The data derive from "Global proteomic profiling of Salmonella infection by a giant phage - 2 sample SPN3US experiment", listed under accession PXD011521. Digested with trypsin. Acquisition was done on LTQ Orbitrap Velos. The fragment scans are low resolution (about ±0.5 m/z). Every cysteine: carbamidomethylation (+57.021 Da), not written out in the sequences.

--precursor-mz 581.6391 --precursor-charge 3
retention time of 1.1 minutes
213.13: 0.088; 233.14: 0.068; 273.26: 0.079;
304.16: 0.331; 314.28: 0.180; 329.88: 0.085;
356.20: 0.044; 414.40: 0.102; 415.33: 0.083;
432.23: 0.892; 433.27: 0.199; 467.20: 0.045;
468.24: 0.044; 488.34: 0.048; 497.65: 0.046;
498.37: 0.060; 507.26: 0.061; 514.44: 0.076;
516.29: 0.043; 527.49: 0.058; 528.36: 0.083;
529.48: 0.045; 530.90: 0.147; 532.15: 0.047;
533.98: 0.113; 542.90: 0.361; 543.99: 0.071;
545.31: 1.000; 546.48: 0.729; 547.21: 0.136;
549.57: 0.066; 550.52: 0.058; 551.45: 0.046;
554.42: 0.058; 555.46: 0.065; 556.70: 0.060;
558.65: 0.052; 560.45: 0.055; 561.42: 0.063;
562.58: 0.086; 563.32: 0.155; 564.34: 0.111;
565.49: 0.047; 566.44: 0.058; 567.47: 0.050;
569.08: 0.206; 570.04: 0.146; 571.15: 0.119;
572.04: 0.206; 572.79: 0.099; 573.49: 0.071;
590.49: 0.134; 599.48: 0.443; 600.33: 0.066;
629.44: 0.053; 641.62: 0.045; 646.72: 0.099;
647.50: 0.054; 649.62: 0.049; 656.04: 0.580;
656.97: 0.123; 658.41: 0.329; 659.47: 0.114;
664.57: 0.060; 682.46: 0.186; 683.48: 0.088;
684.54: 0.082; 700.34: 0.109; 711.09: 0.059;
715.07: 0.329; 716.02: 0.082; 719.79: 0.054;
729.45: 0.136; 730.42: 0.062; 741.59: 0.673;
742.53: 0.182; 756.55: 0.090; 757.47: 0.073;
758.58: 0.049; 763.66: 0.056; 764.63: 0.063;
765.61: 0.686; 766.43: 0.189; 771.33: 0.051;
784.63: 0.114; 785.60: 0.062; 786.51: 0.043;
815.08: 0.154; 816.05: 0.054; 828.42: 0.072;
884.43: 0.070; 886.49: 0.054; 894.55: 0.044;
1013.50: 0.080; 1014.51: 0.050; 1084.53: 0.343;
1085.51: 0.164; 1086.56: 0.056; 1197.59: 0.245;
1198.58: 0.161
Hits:
* IVTPGTISDEALLQER via the M+1 peak, 0.90
Mods: none; Formula: C75H128N20O27; Monoisotopic mass: 1740.9258 Da
Fragment assignments:
mz,ion
213.13,b2
304.16,y2
314.28,b3
329.88,y5^2+
432.23,y3
433.27,y3 isotope
507.26,b10^2+
528.36,y4-NH3
530.90,y9^2+
533.98,b11-H2O^2+
542.90,b11^2+
545.31,y4
590.49,b12-H2O^2+
599.48,b12^2+
656.04,b13^2+
658.41,y5
659.47,y5 isotope
682.46,b7
683.48,b7 isotope
715.07,y13^2+
729.45,y6
730.42,y6 isotope
756.55,y14-H2O^2+
765.61,y14^2+
784.63,b15^2+
815.08,y15^2+
884.43,b9
1013.50,b10
1014.51,b10 isotope
1084.53,b11
1085.51,b11 isotope
1197.59,b12
1198.58,b12 isotope